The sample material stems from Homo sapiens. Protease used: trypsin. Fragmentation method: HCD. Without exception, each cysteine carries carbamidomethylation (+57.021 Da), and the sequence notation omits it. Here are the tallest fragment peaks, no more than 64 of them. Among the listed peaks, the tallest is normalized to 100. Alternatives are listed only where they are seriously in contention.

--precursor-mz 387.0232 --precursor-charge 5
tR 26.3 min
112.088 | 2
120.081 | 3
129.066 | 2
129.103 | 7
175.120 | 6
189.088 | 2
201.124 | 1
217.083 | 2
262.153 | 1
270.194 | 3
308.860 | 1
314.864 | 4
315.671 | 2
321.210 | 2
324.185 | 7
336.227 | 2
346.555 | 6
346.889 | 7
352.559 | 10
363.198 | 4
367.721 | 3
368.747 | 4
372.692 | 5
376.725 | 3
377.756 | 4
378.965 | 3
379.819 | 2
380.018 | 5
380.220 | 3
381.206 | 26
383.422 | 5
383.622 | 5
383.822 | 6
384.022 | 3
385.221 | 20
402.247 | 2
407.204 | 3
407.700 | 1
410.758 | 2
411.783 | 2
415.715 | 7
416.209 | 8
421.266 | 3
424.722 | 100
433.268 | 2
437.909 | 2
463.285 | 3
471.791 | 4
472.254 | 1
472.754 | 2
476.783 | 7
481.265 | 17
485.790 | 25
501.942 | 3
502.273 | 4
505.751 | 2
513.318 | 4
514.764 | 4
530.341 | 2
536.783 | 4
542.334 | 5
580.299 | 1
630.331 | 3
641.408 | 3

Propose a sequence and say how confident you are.
RLDKKLSELSNQRTSR
Certainty: 99%

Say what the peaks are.
112.088,R-NH3 immonium
175.120,y1
189.088,int TS
201.124,int LS
217.083,int SE
262.153,y2
270.194,b2
315.671,y5-NH3^2
321.210,b5^2
324.185,y5^2
363.198,y3
368.747,b6-H2O^2
372.692,y6-NH3^2
377.756,b6^2
381.206,y6^2
383.422,prec-H2O^5
383.622,prec-NH3^5
383.822,prec-NH3^5 13C
384.022,prec-NH3^5 13C2
385.221,b3
415.715,y7-H2O^2
416.209,y7-NH3^2
421.266,b7^2
424.722,y7^2
472.254,y8-H2O^2
472.754,y8-NH3^2
476.783,b8-H2O^2
481.265,y8^2
485.790,b8^2
502.273,y4-NH3
513.318,b4
536.783,y9-H2O^2
542.334,b9^2
580.299,y10-H2O^2
630.331,y5-NH3
641.408,b5

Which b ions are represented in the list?
b2, b3, b4, b5, b6, b7, b8 and b9.

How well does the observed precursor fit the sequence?
The error is +4.5 ppm, given a calculated m/z of 387.0214.

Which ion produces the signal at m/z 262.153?
Assignment for m/z 262.153: y2, i.e. the last 2 residues (SR), charge 1+.